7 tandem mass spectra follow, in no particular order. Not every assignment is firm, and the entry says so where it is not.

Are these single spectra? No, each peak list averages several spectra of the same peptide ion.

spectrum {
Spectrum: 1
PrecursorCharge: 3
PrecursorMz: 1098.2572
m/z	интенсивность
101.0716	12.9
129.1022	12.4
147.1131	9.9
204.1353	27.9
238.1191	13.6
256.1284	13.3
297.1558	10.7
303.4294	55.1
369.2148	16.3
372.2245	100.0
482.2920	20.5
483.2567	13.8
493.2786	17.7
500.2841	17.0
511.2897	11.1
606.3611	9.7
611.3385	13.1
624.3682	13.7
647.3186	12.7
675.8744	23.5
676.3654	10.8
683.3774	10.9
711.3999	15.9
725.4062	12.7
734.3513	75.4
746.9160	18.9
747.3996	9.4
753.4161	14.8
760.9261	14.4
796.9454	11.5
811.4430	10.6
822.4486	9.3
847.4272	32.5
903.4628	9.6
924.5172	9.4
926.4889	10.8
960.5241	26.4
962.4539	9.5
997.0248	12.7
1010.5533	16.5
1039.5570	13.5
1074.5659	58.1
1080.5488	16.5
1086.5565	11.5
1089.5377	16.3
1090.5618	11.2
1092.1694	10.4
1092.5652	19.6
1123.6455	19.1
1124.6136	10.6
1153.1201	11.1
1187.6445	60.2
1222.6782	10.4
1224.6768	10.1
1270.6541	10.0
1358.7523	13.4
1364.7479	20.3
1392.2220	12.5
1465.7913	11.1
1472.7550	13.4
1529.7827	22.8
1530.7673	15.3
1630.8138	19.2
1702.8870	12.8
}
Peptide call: AAPGTILEANKQGIQVATGDGILNLLSM(+15.99)QPAGK
Probability correct: 0.99
Other contenders: -
Formula: C142H242N40O47S; Monoisotopic mass: 3291.7497 Da
Peak identities:
Imm-Q	101.07
y1-H2O	129.10
y1	147.11
y2	204.14
internal PGT-H2O	238.12
internal PGT	256.13
b4	297.16
internal PGTI	369.21
y4	372.22
internal PGTIL	482.29
y5-NH3	483.26
b6-H2O	493.28
y5	500.28
b6	511.29
b7-H2O	606.36
internal PGTILE	611.34
b7	624.37
y6	647.32
y7	734.35
b15++	746.92
b8	753.42
y8	847.43
y9	960.52
b21++	997.02
y10-CH4SO	1010.55
y10	1074.57
p-NH3+++	1092.57
y11-CH4SO	1123.65
y11	1187.64
y25++	1270.65
b14	1364.75
y15-CH4SO	1465.79
y14	1472.76
y15	1529.78
y15 isotope	1530.77
y16	1630.81

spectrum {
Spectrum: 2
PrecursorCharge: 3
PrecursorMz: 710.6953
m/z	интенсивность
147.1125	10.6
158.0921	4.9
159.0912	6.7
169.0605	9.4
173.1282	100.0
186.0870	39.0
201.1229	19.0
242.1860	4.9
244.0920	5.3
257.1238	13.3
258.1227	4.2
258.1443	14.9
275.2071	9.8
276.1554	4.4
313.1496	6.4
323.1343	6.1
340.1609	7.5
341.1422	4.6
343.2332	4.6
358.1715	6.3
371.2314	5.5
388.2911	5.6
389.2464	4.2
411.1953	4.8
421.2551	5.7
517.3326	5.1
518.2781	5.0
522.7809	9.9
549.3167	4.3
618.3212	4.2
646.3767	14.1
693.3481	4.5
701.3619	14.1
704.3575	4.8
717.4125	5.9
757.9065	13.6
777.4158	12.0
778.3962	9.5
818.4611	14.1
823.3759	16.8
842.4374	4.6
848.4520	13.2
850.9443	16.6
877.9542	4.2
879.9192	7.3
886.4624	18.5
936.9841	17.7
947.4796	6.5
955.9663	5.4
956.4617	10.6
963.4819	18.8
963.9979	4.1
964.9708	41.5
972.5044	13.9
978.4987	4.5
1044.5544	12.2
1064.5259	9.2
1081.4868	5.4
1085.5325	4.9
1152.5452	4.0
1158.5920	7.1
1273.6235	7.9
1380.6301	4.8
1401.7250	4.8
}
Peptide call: AN(+0.98)ATAWLKDNPETAKEIEK
Probability correct: 0.99
Other contenders: -
Formula: C93H148N24O33; Monoisotopic mass: 2129.0641 Da
Peak identities:
y1	147.11
Imm-W	159.09
b2-H2O	169.06
y2-H2O	258.14
y2	276.16
b4-H2O	341.14
internal KDN	358.17
y3-H2O	371.23
y4	518.28
y9++	522.78
y5	646.38
y12++	701.36
y6	717.41
y13++	757.91
y7	818.46
y14-NH3++	842.44
y14++	850.94
y15-NH3++	877.95
y15++	886.46
y16++	936.98
y17-NH3++	964.00
y9	1044.55
y10	1158.59
y11	1273.62
y12	1401.73

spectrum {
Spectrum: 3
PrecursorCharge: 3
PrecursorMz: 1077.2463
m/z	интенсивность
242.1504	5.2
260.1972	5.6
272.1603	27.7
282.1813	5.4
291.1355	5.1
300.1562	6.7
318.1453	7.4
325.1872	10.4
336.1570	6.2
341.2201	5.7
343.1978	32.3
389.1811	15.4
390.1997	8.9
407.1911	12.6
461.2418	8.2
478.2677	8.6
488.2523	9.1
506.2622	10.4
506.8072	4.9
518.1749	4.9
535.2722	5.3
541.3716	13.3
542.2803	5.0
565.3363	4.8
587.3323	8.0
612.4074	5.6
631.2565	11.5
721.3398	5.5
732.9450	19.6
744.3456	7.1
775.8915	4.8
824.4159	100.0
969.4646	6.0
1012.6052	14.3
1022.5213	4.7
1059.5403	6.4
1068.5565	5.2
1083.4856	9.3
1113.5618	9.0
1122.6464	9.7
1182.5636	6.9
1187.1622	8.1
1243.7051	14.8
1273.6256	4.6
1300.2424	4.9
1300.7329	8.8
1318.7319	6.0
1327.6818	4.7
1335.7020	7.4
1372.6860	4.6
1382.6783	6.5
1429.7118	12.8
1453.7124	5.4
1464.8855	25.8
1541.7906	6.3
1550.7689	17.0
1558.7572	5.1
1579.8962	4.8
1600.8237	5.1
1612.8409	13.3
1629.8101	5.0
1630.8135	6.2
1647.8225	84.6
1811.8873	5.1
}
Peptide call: ADESDLILEGYIAFLDPPKETTAPALKALK
Probability correct: 0.90
Other contenders: -
Formula: C148H237N33O47; Monoisotopic mass: 3228.7170 Da
Peak identities:
y2	260.20
b5	518.17
b6	631.26
y14++	732.95
b7	744.35
y19++	1012.61
y21++	1122.65
y22++	1187.16
y23++	1243.71
y24++	1300.24
y24++ isotope	1300.73
b13-H2O	1372.69
y14	1464.89
y15	1579.90

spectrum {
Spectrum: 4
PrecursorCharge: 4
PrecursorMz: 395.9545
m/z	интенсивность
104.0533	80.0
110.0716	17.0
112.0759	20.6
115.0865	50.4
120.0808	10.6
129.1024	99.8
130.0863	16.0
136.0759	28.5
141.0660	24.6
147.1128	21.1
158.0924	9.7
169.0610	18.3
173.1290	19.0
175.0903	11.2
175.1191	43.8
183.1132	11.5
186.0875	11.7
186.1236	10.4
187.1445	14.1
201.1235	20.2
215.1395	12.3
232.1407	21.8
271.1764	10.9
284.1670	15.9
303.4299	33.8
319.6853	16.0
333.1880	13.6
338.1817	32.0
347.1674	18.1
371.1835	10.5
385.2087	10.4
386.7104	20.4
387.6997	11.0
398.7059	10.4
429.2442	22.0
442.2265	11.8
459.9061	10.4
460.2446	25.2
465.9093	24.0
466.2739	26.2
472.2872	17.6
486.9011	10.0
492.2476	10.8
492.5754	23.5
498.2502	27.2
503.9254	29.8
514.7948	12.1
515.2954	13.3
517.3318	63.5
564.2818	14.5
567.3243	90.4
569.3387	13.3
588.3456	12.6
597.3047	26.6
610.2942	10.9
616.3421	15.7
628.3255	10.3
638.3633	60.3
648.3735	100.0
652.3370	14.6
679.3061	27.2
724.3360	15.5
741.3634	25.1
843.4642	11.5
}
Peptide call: ANQRLDNMATKYR
Probability correct: 0.99
Other contenders: -
Formula: C65H109N23O21S; Monoisotopic mass: 1579.7889 Da
Peak identities:
Imm-M	104.05
Imm-Y	136.08
a2	158.09
b2-NH3	169.06
y1	175.12
b2	186.09
y4++	284.17
y5++	319.69
y2	338.18
y6++	385.21
y7++	442.23
y11+++	465.91
y3	466.27
y12+++	503.93
y4	567.32
y5	638.36

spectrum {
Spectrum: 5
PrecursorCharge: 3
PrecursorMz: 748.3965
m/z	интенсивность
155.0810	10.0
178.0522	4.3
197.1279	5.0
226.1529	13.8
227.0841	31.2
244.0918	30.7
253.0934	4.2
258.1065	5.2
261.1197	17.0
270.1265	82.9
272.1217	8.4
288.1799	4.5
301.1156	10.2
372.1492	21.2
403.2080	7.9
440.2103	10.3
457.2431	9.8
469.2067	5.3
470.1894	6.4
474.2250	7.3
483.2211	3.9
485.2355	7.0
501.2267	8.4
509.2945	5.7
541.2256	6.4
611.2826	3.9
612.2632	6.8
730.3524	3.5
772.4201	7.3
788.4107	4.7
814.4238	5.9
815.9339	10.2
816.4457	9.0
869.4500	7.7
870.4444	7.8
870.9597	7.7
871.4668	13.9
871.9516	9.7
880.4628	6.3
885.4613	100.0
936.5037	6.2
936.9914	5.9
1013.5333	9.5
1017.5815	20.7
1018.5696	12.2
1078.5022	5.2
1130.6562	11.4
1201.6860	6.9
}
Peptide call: AGDQIQSGVDAAIK(+4.03)PGNTLPMR
Probability correct: 0.99
Other contenders: -
Formula: C94H155[2H]4N29O32S; Monoisotopic mass: 2242.1678 Da
Peak identities:
internal PG	155.08
b3	244.09
internal DAA	258.11
internal GVD	272.12
internal GDQ	301.12
b4	372.15
y3	403.21
a5	457.24
b5	485.24
y9++	509.29
y15++	772.42
y7	788.41
y16++	815.93
y16++ isotope	816.45
y17-H2O++	870.96
y17-NH3++	871.47
y8	885.46
y18++	936.50
y18++ isotope	936.99
y9	1017.58
y9 isotope	1018.57
y10	1130.66
y11	1201.69

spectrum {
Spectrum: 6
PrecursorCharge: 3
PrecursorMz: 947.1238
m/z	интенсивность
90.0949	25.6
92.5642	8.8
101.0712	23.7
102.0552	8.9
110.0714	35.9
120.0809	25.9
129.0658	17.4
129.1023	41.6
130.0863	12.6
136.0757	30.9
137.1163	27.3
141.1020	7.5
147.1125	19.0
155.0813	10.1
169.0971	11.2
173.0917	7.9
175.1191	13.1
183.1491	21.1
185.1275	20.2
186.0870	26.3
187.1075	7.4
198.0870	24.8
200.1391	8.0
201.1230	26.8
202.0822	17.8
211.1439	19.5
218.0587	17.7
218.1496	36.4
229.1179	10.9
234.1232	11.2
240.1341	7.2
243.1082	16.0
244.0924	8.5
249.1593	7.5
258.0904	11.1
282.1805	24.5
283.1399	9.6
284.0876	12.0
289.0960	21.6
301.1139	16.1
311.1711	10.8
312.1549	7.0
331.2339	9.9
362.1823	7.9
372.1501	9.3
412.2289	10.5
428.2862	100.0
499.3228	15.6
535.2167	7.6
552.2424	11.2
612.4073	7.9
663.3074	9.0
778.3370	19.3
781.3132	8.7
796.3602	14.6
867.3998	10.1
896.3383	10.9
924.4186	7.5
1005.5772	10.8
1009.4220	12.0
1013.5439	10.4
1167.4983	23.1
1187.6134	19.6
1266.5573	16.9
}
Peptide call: ACEEAAEGQVVSPVN(+0.98)FN(+0.98)SPGQVVIAGHK
Probability correct: 0.60
Other contenders: another sequence or form (0.40)
Peak identities:
Imm-Q	101.07
Imm-E	102.06
Imm-H	110.07
Imm-F	120.08
y1-H2O	129.10
y1-NH3	130.09
y1	147.11
y4	412.23
y10	1005.58

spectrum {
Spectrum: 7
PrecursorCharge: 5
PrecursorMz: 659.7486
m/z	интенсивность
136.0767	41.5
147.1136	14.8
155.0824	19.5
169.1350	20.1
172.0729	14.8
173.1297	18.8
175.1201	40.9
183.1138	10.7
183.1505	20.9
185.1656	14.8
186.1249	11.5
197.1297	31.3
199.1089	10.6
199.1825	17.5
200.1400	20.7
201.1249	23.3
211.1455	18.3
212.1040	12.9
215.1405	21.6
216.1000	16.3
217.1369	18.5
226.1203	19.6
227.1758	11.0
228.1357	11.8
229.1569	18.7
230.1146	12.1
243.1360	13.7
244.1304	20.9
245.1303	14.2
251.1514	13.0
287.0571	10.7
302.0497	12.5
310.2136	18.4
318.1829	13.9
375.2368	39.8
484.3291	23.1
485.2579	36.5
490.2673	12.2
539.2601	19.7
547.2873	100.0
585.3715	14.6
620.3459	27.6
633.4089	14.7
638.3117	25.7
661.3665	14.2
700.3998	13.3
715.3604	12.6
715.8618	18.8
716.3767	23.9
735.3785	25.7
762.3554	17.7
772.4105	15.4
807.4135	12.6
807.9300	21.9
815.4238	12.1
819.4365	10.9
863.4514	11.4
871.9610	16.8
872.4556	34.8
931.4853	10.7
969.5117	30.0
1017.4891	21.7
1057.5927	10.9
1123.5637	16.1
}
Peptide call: AKPVLLEPIM(+15.99)KVEVETPEENTGDVIGDLSR
Probability correct: 0.60
Other contenders: another sequence or form (0.40)
Peak identities:
y1	175.12
b2-NH3	183.11
b2	200.14
y2-NH3	245.13
internal PVL	310.21
y3	375.24
y4	490.27
y5	547.29
y12++	638.31
y9	931.49

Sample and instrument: Source organism: Escherichia coli. Spectra were acquired by HCD fragmentation.